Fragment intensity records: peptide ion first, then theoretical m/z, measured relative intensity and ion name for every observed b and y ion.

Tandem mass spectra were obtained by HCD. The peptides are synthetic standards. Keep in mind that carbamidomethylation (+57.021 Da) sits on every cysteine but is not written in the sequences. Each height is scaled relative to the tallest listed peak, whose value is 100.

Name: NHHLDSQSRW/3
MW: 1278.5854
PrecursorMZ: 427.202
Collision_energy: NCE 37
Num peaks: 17
195.088 11 b3^2
205.097 15 y1
251.630 4 b4^2
252.109 68 b2
309.143 35 b5^2
361.198 19 y2
389.168 81 b3
448.230 100 y3
460.204 16 b8^2
502.252 6 b4
514.749 7 y8^2
576.289 35 y4
617.279 8 b5
663.321 86 y5
704.311 4 b6
778.348 46 y6
891.432 16 y7

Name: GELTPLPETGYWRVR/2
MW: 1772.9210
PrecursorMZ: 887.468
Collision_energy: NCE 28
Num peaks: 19
175.119 37 y1
187.071 16 b2
274.187 10 y2
300.155 28 b3
401.203 42 b4
469.254 17 y7^2
498.256 5 b5
582.301 41 y9^2
611.340 11 b6
638.844 5 y10^2
687.370 95 y11^2
737.894 23 y12^2
794.436 100 y13^2
837.435 8 b8
937.500 26 y7
938.483 16 b9
1163.596 38 y9
1373.732 36 y11
1599.817 12 b14

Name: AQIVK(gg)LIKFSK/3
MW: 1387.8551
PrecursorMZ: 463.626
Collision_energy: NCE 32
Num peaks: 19
147.113 20 y1
200.103 100 b2
234.145 33 y2
255.158 2 y4^2
311.700 2 y5^2
313.187 11 b3
368.242 3 y6^2
381.213 47 y3
412.255 1 b4
489.311 62 y7^2
509.308 52 y4
538.845 87 y8^2
578.366 2 b9^2
595.387 71 y9^2
622.392 46 y5
659.416 3 y10^2
735.476 51 y6
977.614 35 y7
1076.683 8 y8